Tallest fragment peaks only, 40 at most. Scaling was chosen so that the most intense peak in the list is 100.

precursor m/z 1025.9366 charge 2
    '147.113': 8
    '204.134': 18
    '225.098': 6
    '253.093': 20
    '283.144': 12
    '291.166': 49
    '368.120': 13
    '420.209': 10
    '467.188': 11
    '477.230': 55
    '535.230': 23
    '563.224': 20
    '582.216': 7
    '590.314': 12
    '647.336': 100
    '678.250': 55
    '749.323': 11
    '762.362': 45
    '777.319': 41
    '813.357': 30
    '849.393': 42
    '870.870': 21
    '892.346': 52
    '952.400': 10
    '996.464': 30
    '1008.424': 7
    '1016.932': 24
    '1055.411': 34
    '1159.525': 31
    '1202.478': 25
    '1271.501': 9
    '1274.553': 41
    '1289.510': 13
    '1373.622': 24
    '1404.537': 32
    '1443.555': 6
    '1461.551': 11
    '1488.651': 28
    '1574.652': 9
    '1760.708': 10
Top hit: FYDHDVDYFSN[+0.9840]GIGESGK (prob. 99%)
PTMs: deamidation on N11
Molecular formula: C92H123N21O33
Explained intensity: 99%
Cleavages seen: 17 of 17
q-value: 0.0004
Species: Paracoccus denitrificans
Measured neutral mass: 2049.859 Da
Stretches of unproven order: none
Identified fragments: 147.113 is y1, 204.134 is y2, 225.098 is int DH-CO, 253.093 is int DH, 283.144 is a2, 291.166 is y3, 368.120 is int DHD, 420.209 is y4, 467.188 is int DHDV, 477.230 is y5, 535.230 is a4, 563.224 is b4, 590.314 is y6, 647.336 is y7, 678.250 is b5, 749.323 is a6, 762.362 is y8, 777.319 is b6, 813.357 is y15(2+), 849.393 is y9, 870.870 is y16(2+), 892.346 is b7, 952.400 is y17(2+), 996.464 is y10, 1016.932 is precursor-H2O(2+), 1055.411 is b8, 1159.525 is y11, 1202.478 is b9, 1271.501 is b10-H2O, 1274.553 is y12, 1289.510 is b10, 1373.622 is y13, 1404.537 is b11, 1443.555 is b12-H2O, 1461.551 is b12, 1488.651 is y14, 1574.652 is b13, 1760.708 is b15

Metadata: Organism of origin: Paracoccus denitrificans SD1. The sample: material: cells. Digestion protease: trypsin. Fragmentation by HCD; spectra measured on Orbitrap Exploris 480.